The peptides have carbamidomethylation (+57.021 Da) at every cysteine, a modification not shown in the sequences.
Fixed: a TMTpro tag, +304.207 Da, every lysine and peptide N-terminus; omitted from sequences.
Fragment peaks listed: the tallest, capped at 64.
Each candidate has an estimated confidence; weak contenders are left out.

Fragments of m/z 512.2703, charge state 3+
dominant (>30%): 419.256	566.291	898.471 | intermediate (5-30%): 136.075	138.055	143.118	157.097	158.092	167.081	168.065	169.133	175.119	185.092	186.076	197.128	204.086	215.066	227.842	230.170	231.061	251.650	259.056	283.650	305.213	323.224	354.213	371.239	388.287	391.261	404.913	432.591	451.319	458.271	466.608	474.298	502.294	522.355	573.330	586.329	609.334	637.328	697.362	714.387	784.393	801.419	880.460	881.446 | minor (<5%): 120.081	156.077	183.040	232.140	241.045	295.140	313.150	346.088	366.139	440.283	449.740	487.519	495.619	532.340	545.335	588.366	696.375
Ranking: {"NM[+15.9949]APSQQSPVR": "confident, 99%"}
Molecular formula: C57[13C]7H108N18[15N]2O21S | Precursor error: -0.2 ppm | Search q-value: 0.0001 | Precursor neutral mass: 1533.789 Da | Residues whose order the peaks leave open: P9-V10
Interpreted peaks:
y(1)+: 175.119
y(3)+: 371.239
y(4)+: 458.271
y(5)+: 586.329
y(6)+: 714.387
y(7)+: 801.419
y(8)+: 898.471
y(8)++: 449.740
b(1)+: 419.256
b(2)+: 566.291
b(3)+: 637.328
y(1)-NH3+: 158.092
y(3)-NH3+: 354.213
y(6)-H2O+: 696.375
y(6)-NH3+: 697.362
y(7)-NH3+: 784.393
y(8)-H2O+: 880.460
y(8)-NH3+: 881.446
b(2)-CH4SO+: 502.294
b(3)-CH4SO+: 573.330
a(1)+: 391.261
a(3)+: 609.334
int PS-CO: 157.097
int PS-H2O: 167.081
int PV-CO: 169.133
int PS: 185.092
int PV: 197.128
int PSQ-H2O: 295.140
int PSQ: 313.150
cleaved tag: 305.213

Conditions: The sample originates from Homo sapiens. Sample details: method: TMTpro 18-plex, Orbitrap HCD MS2. Protein digestion was performed with trypsin. Fragmentation technique: HCD.